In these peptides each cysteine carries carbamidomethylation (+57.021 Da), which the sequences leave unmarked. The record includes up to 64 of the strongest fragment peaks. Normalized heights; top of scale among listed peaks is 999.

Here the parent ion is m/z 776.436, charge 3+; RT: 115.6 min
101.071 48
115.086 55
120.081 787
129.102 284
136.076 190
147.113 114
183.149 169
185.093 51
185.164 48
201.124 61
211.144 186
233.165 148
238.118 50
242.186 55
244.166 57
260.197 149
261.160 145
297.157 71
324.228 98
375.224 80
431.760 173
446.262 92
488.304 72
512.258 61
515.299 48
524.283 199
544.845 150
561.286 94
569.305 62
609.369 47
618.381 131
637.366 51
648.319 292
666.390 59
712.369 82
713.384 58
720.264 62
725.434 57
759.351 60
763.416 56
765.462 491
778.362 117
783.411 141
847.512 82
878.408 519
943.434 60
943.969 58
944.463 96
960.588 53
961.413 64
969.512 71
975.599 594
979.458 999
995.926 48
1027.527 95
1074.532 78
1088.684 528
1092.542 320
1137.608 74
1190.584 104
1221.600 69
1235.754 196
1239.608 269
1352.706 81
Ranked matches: {"KLPAQAGVPIIFLTTESDADLK": "confident, 99%"}
Elemental formula: C106H175N25O33
Theoretical neutral mass: 2326.2784 Da
Bond coverage: 16 of 21
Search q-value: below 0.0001
Precursor neutral mass: 2326.286 Da
Order not shown by the fragments: K1-L2, P3-A6, T15-E16
Fragment assignments:
101.071 48 imm. Q
115.086 55 ?
120.081 787 imm. F
129.102 284 y1-H2O+
136.076 190 ?
147.113 114 y1+
183.149 169 LP-CO internal
185.093 51 ?
185.164 48 ?
201.124 61 ?
211.144 186 LP internal
233.165 148 ?
238.118 50 ?
242.186 55 b2+
244.166 57 ?
260.197 149 y2+
261.160 145 b5-NH3++
297.157 71 PAQ internal
324.228 98 PII internal
375.224 80 y3+
431.760 173 b9++
446.262 92 y4+
488.304 72 b10++
512.258 61 ?
515.299 48 ?
524.283 199 PAQAGV internal
544.845 150 b11++
561.286 94 y5+
569.305 62 ?
609.369 47 b6+
618.381 131 b12++
637.366 51 ?
648.319 292 y6+
666.390 59 b7+
712.369 82 ?
713.384 58 ?
720.264 62 ?
725.434 57 ?
759.351 60 y7-H2O+
763.416 56 ?
765.462 491 b8+
778.362 117 ?
783.411 141 ?
847.512 82 ?
878.408 519 y8+
943.434 60 ?
943.969 58 ?
944.463 96 ?
960.588 53 ?
961.413 64 ?
969.512 71 ?
975.599 594 b10+
979.458 999 y9+
995.926 48 ?
1027.527 95 ?
1074.532 78 y10-H2O+
1088.684 528 b11+
1092.542 320 y10+
1137.608 74 ?
1190.584 104 ?
1221.600 69 y11-H2O+
1235.754 196 b12+
1239.608 269 y11+
1352.706 81 y12+

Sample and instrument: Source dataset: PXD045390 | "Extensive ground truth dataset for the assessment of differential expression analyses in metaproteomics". Protease used: trypsin. Recorded with HCD fragmentation (instrument: Orbitrap Exploris 480).